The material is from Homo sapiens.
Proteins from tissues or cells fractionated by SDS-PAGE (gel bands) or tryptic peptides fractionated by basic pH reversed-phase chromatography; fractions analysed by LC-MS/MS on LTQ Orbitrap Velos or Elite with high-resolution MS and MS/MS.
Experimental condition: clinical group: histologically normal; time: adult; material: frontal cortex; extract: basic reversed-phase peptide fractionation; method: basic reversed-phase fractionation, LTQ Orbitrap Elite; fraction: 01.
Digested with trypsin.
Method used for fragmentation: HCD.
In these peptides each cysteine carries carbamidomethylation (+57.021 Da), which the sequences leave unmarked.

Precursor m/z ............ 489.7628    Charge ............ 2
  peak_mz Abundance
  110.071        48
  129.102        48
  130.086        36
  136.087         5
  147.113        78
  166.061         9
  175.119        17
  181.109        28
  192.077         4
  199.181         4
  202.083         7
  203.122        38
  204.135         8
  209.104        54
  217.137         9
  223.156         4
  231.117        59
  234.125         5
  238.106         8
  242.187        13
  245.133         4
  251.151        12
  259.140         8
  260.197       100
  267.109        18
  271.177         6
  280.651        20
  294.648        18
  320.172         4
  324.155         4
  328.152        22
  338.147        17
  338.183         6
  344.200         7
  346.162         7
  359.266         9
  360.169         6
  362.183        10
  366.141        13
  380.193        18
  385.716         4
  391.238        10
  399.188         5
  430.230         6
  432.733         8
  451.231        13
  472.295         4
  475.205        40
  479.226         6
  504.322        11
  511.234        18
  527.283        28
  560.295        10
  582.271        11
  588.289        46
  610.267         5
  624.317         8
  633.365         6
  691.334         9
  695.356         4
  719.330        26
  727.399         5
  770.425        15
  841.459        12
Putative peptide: HAHELMLK [0.65]; HAHEIMLK [0.35]
Fragment annotation, taking the likeliest candidate: 110.071 [imm. H], 129.102 [y1-H2O], 130.086 [y1-NH3], 147.113 [y1], 181.109 [a2], 209.104 [b2], 217.137 [internal-LM-CO], 238.106 [b4^2], 242.187 [y2-H2O], 245.133 [internal-LM], 260.197 [y2], 267.109 [internal-HE], 294.648 [b5^2], 328.152 [b3-H2O], 338.147 [internal-AHE], 346.162 [b3], 360.169 [b6^2], 362.183 [internal-HEL-H2O], 380.193 [internal-HEL], 385.716 [y6^2], 391.238 [y3], 451.231 [internal-AHEL], 475.205 [b4], 504.322 [y4], 511.234 [internal-HELM], 560.295 [a5], 588.289 [b5], 633.365 [y5], 691.334 [a6], 719.330 [b6], 770.425 [y6], 841.459 [y7]